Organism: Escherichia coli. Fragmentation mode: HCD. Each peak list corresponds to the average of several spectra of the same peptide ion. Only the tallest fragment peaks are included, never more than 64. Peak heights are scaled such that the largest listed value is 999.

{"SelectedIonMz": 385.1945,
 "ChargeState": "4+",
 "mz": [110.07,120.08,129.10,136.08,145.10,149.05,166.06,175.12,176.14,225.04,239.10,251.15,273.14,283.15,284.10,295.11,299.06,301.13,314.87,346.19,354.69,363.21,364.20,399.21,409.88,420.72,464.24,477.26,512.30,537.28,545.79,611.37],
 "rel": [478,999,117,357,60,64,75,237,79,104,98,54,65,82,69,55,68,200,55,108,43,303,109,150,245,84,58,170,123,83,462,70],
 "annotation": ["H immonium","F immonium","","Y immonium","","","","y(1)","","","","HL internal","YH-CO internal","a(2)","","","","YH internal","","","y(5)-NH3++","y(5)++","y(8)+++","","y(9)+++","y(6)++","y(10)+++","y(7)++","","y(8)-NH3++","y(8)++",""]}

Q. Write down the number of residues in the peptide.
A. A total of 11 residues.

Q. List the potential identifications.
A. FYHHLDAHWRR
How sure: 99%

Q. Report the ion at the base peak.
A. At m/z 120.08: F immonium, corresponding to the immonium ion of phenylalanine.

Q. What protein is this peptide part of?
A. DNA helicase IV (helD, P15038), residues 80 to 90.